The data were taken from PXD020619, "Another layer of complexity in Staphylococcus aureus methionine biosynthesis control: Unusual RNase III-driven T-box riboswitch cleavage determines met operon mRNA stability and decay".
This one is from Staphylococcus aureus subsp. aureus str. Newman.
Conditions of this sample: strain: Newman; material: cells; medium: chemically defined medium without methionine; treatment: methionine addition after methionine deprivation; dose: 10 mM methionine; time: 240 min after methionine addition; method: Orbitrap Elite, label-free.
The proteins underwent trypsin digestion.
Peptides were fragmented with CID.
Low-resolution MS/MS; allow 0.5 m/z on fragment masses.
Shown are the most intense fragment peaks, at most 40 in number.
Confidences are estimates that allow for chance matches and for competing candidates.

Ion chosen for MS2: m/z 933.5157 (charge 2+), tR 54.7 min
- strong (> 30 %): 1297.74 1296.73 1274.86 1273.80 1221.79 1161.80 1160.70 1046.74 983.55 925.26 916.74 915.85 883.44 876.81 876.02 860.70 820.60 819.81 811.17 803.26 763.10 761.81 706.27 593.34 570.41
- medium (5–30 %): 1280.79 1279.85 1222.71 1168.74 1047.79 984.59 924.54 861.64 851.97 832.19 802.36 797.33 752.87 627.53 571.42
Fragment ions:
570.41: y(5)
883.44: y(7)
1046.74: y(8)
1160.70: y(9)
1273.80: y(10)
763.10: y(12)^2+
876.02: y(14)^2+
593.34: b(5)
983.55: b(8)
1168.74: b(9)
1296.73: b(10)
811.17: b(13)^2+
860.70: b(14)^2+
924.54: p-H2O^2+
571.42: y(5) 13C
984.59: b(8) 13C
1047.79: y(8) 13C
1161.80: y(9) 13C
1274.86: y(10) 13C
1297.74: b(10) 13C
Interpretation: DIINHLNYK[+57.0215]QPQVVK - probable
Formula: C84H136N24O24
Calculated monoisotopic mass: 1865.0159 Da
Bonds covered: 10 of 14
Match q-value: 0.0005
Neutral mass: 1865.017 Da
Residues the ladder does not order: N4-H5, P11-V13